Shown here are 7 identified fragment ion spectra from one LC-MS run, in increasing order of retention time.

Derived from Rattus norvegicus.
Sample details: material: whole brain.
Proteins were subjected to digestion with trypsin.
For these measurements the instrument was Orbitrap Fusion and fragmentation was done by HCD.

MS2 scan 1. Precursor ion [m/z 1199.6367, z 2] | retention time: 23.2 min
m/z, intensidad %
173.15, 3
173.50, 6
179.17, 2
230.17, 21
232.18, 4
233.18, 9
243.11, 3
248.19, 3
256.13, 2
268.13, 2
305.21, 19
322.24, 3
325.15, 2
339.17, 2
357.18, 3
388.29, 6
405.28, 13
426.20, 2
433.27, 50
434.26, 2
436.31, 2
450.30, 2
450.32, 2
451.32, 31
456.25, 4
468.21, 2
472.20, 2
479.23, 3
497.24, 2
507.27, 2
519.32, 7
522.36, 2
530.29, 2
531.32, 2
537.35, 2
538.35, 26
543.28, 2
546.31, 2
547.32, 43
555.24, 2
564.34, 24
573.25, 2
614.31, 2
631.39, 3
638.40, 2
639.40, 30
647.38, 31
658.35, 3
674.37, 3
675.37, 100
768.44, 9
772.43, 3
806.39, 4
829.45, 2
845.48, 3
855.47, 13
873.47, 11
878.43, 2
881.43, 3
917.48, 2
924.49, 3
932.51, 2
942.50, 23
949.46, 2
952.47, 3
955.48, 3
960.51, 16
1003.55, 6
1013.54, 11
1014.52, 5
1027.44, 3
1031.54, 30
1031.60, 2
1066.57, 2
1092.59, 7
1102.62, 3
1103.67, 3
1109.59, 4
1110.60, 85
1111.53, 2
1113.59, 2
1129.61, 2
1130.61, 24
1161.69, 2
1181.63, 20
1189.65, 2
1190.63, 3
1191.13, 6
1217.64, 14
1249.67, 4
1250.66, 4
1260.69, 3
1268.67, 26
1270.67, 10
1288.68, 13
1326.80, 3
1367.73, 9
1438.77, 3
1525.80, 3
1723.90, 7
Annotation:
| m/z | ion |
|---|---|
| 675.37 | b3 |
| 1110.60 | y8 |
| 433.27 | b1 |
| 547.32 | b2 |
| 451.32 | y1 |
| 647.38 | a3 |
| 639.40 | y3 |
| 1031.54 | b7 |
| 1268.67 | y10 |
| 538.35 | y2 |
| 1130.61 | b8 |
| 942.50 | y6 |
| 1181.63 | y9 |
| 305.21 | tag ion |
| 960.51 | b6 |
| 1217.64 | b9 |
| 1288.68 | b10 |
| 855.47 | y5 |
| 405.28 | a1 |
| 873.47 | b5 |
| 1013.54 | y7 |
| 1270.67 | b10-H2O |
| 768.44 | y4 |
| 1367.73 | y11 |
| 1723.90 | y15 |
| 519.32 | a2 |
| 1092.59 | y8-H2O |
| 1003.55 | a7 |
| 1191.13 | parent-NH3^2 |
| 1014.52 | b7-NH3 |
| 456.25 | internal PTSAV |
| 1250.66 | y10-H2O |
| 772.43 | b4 |
| 357.18 | internal PTSA |
| 1190.63 | parent-H2O^2 |
| 1438.77 | y12 |
| 1525.80 | y13 |
| 658.35 | b3-NH3 |
| 924.49 | y6-H2O |
| 1102.62 | a8 |
| 845.48 | a5 |
| 1260.69 | a10 |
| 243.11 | internal NQ |
| 932.51 | a6 |
| 256.13 | internal SAP |
| 1113.59 | b8-NH3 |
| 530.29 | b2-NH3 |
| 543.28 | internal PTSAVS |
| 1189.65 | a9 |
| 917.48 | y16-H2O^2 |
| 472.20 | internal PASSE |
| 573.25 | internal PASSET |
First choice: [+304.2071]-QNQPTSAVSAPASSETSK[+304.2071] (prob. 0.99)
Calculated monoisotopic mass: 2397.2633 Da
Precursor error: -1.8 ppm
Explained intensity: 82%
Bond coverage: 17 of 17
Neutral mass: 2397.259 Da

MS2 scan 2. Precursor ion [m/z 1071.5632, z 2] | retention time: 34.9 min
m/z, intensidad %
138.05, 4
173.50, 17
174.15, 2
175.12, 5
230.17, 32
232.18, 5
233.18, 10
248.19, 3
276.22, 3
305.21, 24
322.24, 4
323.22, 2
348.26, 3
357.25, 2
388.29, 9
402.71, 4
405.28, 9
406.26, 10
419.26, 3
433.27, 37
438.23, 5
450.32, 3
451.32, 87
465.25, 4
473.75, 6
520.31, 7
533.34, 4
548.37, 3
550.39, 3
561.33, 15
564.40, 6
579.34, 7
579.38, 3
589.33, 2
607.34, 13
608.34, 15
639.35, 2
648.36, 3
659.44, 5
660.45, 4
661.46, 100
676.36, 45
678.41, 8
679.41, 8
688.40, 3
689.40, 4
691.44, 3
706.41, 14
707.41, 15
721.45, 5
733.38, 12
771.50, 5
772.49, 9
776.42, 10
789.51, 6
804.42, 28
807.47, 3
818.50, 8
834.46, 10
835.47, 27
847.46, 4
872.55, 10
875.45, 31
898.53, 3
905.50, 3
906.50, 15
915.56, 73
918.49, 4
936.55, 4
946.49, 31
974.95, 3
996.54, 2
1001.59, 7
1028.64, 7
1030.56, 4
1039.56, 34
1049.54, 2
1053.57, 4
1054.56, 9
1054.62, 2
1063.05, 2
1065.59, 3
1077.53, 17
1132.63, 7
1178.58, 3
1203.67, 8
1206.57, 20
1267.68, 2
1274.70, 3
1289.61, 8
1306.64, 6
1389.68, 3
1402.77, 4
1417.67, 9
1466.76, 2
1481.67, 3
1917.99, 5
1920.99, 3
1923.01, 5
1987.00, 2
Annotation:
| m/z | ion |
|---|---|
| 661.46 | y3 |
| 451.32 | y1 |
| 676.36 | b3 |
| 433.27 | b1 |
| 1039.56 | parent-CH4SO^2 |
| 946.49 | b7 |
| 875.45 | b6 |
| 804.42 | b5 |
| 305.21 | tag ion |
| 1206.57 | b9 |
| 1077.53 | b8 |
| 561.33 | b2 |
| 733.38 | b4 |
| 776.42 | a5 |
| 872.55 | y5-CH4SO |
| 405.28 | a1 |
| 772.49 | y4-NH3 |
| 1417.67 | b11-CH4SO |
| 1203.67 | y8-CH4SO |
| 1289.61 | b10-CH4SO |
| 1001.59 | y6-CH4SO |
| 1132.63 | y7-CH4SO |
| 789.51 | y4 |
| 564.40 | y2 |
| 771.50 | y4-H2O |
| 533.34 | a2 |
| 847.46 | a6 |
| 918.49 | a7 |
| 936.55 | y5 |
| 1402.77 | y11-CH4SO |
| 1481.67 | b11 |
| 1065.59 | y6 |
| 1178.58 | a9 |
| 1274.70 | y9-CH4SO |
| 648.36 | a3 |
| 1049.54 | a8 |
| 1466.76 | y11 |
| 1267.68 | y8 |
| 1063.05 | parent-NH3^2 |
First choice: [+304.2071]-QQDGAAAMEM[+15.9949]QPLK[+304.2071] (prob. 0.99)
Calculated monoisotopic mass: 2141.1106 Da
Precursor error: +0.6 ppm
Explained intensity: 57%
Bond coverage: 13 of 13
Neutral mass: 2141.112 Da

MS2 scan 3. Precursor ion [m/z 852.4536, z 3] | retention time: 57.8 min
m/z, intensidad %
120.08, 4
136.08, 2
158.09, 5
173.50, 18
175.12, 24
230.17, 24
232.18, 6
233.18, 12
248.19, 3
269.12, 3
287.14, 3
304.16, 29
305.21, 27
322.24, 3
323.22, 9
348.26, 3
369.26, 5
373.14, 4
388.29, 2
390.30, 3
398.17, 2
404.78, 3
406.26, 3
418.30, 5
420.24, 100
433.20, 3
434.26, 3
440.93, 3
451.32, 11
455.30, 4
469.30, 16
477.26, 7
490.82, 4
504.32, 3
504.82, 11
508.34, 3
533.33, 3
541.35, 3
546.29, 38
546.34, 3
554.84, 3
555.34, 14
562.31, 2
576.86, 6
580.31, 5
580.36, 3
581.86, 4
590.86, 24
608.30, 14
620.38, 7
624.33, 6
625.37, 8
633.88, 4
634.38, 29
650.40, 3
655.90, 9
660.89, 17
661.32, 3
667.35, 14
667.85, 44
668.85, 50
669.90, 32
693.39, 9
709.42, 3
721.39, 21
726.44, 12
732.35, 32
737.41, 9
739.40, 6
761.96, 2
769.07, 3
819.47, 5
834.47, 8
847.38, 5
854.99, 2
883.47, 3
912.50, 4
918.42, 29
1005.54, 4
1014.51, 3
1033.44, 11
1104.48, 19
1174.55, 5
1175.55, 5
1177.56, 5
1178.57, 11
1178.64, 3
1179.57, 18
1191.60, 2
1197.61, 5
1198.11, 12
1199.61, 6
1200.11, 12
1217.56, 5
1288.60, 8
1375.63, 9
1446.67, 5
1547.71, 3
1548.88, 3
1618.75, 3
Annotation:
| m/z | ion |
|---|---|
| 546.29 | y4 |
| 732.35 | y6 |
| 669.90 | b8^2 |
| 634.38 | b7^2 |
| 304.16 | y2 |
| 918.42 | y8 |
| 305.21 | tag ion |
| 175.12 | y1 |
| 590.86 | b6^2 |
| 1104.48 | y10 |
| 660.89 | b8-H2O^2 |
| 469.30 | b3^2 |
| 555.34 | b5^2 |
| 726.44 | b9^2 |
| 1033.44 | y9 |
| 504.82 | b4^2 |
| 1375.63 | y13 |
| 625.37 | b7-H2O^2 |
| 1288.60 | y12 |
| 819.47 | b11^2 |
| 1217.56 | y11 |
| 369.26 | b1^2 |
| 847.38 | y7 |
| 1446.67 | y14 |
| 158.09 | y1-NH3 |
| 912.50 | b13^2 |
| 373.14 | internal ADAD |
| 1005.54 | b15^2 |
| 581.86 | b6-H2O^2 |
| 287.14 | y2-NH3 |
| 1618.75 | y16 |
| 404.78 | b2^2 |
| 546.34 | b5-H2O^2 |
| 433.20 | y3 |
| 661.32 | y5 |
| 1547.71 | y15 |
| 854.99 | b12^2 |
| 761.96 | b10^2 |
First choice: [+304.2071]-K[+304.2071]AEATASALADADADLEER (prob. 0.99)
Calculated monoisotopic mass: 2554.3372 Da
Precursor error: +0.7 ppm
Explained intensity: 45%
Bond coverage: 18 of 18
Neutral mass: 2554.339 Da

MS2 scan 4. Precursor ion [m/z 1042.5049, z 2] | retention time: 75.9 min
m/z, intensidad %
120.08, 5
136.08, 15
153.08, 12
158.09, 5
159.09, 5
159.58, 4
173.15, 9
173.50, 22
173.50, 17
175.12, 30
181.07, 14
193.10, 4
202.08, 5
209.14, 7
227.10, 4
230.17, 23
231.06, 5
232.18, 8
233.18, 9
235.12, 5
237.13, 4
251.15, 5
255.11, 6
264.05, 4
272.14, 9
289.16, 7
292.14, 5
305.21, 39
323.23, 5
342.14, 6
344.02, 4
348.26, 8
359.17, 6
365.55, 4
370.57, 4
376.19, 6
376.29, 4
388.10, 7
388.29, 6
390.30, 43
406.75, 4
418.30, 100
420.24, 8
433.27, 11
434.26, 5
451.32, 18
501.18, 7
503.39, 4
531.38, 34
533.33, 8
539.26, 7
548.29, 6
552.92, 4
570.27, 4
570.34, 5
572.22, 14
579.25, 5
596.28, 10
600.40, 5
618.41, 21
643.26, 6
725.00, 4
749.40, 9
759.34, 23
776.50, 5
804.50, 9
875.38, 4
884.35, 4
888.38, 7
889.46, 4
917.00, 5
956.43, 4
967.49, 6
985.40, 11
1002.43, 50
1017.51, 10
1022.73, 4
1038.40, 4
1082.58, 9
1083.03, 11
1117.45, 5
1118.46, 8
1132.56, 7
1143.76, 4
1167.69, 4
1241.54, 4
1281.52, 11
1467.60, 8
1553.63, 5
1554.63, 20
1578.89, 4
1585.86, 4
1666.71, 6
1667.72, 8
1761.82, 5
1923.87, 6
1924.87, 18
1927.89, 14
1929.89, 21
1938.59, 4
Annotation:
| m/z | ion |
|---|---|
| 418.30 | b1 |
| 1002.43 | y8 |
| 390.30 | a1 |
| 305.21 | tag ion |
| 531.38 | b2 |
| 175.12 | y1 |
| 759.34 | y6 |
| 618.41 | b3 |
| 136.08 | immonium Y |
| 985.40 | y8-NH3 |
| 596.28 | y5 |
| 272.14 | y2-NH3 |
| 804.50 | b4 |
| 1082.58 | b6 |
| 1667.72 | y13 isotope |
| 888.38 | y7 |
| 539.26 | y4 |
| 289.16 | y2 |
| 359.17 | y3-NH3 |
| 376.19 | y3 |
| 1666.71 | y13 |
| 158.09 | y1-NH3 |
| 1117.45 | y9 |
| 1553.63 | y12 |
| 159.09 | immonium W |
| 202.08 | internal SN |
| 600.40 | b3-H2O |
| 776.50 | a4 |
| 579.25 | y5-NH3 |
| 503.39 | a2 |
First choice: [+304.2071]-LISWYDNEYGYSNR (prob. 0.99)
Calculated monoisotopic mass: 2082.9972 Da
Precursor error: -0.9 ppm
Explained intensity: 48%
Bond coverage: 13 of 13
Neutral mass: 2082.995 Da

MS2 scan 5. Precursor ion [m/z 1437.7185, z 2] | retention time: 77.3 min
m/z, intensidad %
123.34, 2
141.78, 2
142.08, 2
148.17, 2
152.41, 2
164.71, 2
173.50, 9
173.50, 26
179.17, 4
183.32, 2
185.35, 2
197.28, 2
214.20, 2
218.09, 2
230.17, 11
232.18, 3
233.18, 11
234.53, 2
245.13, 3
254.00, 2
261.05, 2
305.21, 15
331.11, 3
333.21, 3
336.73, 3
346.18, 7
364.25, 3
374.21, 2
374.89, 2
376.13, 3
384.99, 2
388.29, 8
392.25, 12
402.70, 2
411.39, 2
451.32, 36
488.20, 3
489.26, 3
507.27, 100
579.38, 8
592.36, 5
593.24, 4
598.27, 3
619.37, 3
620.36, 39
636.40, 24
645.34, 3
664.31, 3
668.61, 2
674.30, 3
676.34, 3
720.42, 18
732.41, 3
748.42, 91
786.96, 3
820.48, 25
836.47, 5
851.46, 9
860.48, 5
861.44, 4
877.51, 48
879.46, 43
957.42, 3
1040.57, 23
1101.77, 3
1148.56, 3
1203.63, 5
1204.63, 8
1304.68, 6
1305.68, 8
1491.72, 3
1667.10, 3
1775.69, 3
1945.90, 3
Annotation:
| m/z | ion |
|---|---|
| 507.27 | b2 |
| 748.42 | b4 |
| 877.51 | y6 |
| 879.46 | b5 |
| 620.36 | b3 |
| 451.32 | y1 |
| 820.48 | y5 |
| 636.40 | y3 |
| 1040.57 | y7 |
| 720.42 | a4 |
| 305.21 | tag ion |
| 392.25 | b1 |
| 851.46 | a5 |
| 1305.68 | y9 isotope |
| 579.38 | y2 |
| 346.18 | internal PFT |
| 1304.68 | y9 |
| 1203.63 | y8 |
| 592.36 | a3 |
| 860.48 | y6-NH3 |
| 861.44 | b5-H2O |
| 593.24 | internal PFTC[+57.0215]S |
| 619.37 | y3-NH3 |
| 364.25 | a1 |
| 489.26 | b2-H2O |
| 245.13 | internal PF |
First choice: [+304.2071]-SDIQMPFTC[+57.0215]SVTYYGPSGQK[+304.2071] (prob. 0.99)
Calculated monoisotopic mass: 2873.4225 Da
Precursor error: -0.0 ppm
Explained intensity: 75%
Bond coverage: 13 of 19
Neutral mass: 2873.422 Da

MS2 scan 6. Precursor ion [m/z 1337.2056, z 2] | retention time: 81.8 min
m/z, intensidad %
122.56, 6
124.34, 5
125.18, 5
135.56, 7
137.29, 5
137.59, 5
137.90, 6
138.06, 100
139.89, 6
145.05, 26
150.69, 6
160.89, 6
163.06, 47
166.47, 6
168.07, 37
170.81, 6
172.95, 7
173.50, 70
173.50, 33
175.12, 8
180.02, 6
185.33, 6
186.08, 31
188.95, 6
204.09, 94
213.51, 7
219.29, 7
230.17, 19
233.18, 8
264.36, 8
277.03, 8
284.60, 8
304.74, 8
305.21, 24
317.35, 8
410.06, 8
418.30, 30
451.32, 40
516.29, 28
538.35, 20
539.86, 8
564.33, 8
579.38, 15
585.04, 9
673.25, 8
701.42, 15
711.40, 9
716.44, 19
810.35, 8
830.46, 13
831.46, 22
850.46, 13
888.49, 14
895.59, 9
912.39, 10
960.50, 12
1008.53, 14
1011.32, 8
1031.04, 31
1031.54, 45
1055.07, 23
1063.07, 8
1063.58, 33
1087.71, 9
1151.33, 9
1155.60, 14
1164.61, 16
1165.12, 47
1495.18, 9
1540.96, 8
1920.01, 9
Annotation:
| m/z | ion |
|---|---|
| 451.32 | y1 |
| 305.21 | tag ion |
| 831.46 | y4 |
| 716.44 | y3 |
| 579.38 | y2 |
| 1155.60 | b9 |
| 888.49 | y5 |
| 1008.53 | b8 |
| 850.46 | b6 |
| 564.33 | b3 |
First choice: [+304.2071]-GTTGTQASFLQLFEGDHQK[+304.2071] (prob. 0.90)
Calculated monoisotopic mass: 2672.4055 Da
Precursor error: -3.3 ppm
Explained intensity: 15%
Bond coverage: 9 of 18
Neutral mass: 2672.397 Da

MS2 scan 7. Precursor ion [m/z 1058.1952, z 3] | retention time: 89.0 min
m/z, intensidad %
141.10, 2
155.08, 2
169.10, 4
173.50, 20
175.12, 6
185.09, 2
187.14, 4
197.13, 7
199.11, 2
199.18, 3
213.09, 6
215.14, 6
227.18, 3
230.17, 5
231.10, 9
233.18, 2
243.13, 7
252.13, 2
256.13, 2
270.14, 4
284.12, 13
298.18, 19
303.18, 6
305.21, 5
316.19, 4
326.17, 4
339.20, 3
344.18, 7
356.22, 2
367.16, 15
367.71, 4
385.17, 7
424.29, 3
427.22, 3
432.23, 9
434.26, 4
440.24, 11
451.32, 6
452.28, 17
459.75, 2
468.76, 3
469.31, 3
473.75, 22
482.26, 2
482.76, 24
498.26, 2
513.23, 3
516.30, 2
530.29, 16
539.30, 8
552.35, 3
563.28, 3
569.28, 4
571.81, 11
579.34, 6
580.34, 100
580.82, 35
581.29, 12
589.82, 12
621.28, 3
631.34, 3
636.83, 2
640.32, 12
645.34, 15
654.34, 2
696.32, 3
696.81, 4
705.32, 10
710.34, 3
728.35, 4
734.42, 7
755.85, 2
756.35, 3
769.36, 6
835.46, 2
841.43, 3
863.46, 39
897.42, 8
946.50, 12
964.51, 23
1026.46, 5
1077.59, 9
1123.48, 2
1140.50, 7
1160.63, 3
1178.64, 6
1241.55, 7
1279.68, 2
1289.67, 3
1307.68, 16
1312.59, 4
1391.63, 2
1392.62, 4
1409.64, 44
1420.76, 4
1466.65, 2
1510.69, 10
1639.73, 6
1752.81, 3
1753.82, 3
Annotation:
| m/z | ion |
|---|---|
| 580.34 | b2 |
| 1409.64 | y12 |
| 863.46 | b5 |
| 964.51 | b6 |
| 298.18 | internal TLT-H2O |
| 452.28 | b1 |
| 1307.68 | b9 |
| 284.12 | internal PGE |
| 640.32 | y5 |
| 946.50 | b6-H2O |
| 440.24 | y3 |
| 705.32 | y12^2 |
| 1510.69 | y13 |
| 231.10 | internal ET |
| 1077.59 | b7 |
| 897.42 | y7 |
| 243.13 | internal EI |
| 385.17 | internal PGET |
| 344.18 | internal ETL |
| 734.42 | b4 |
| 1140.50 | y9 |
| 1241.55 | y10 |
| 197.13 | internal TL-H2O |
| 1178.64 | b8 |
| 215.14 | internal TL |
| 769.36 | y6 |
| 175.12 | y1 |
| 1639.73 | y14 |
| 213.09 | internal ET-H2O |
| 303.18 | y2 |
| 1026.46 | y8 |
| 305.21 | tag ion |
| 1392.62 | y12-NH3 |
| 187.14 | internal TL-CO |
| 1312.59 | y11 |
| 326.17 | internal ETL-H2O |
| 169.10 | internal PA |
| 1420.76 | b10 |
| 569.28 | y4 |
| 696.81 | y12-NH3^2 |
| 316.19 | internal TLT |
| 270.14 | internal TPA |
| 199.18 | internal IL-CO |
| 1753.82 | y15 isotope |
| 1289.67 | b9-H2O |
| 1160.63 | b8-H2O |
| 621.28 | y10^2 |
| 513.23 | internal PATNE |
| 756.35 | y13^2 isotope |
| 227.18 | internal IL |
| 1752.81 | y15 |
| 552.35 | a2 |
| 696.32 | y12-H2O^2 |
| 424.29 | a1 |
| 498.26 | internal PGETL |
| 252.13 | internal TPA-H2O |
| 835.46 | a5 |
| 1391.63 | y12-H2O |
| 356.22 | internal EIL |
| 141.10 | internal PA-CO |
| 755.85 | y13^2 |
| 155.08 | internal PG |
| 1279.68 | a9 |
| 1123.48 | y9-NH3 |
| 199.11 | internal TP |
First choice: [+304.2071]-FQPGETLTEILETPATNEQEAEHQR (prob. 0.99)
Calculated monoisotopic mass: 3171.5645 Da
Precursor error: -0.2 ppm
Explained intensity: 68%
Bond coverage: 23 of 24
Neutral mass: 3171.564 Da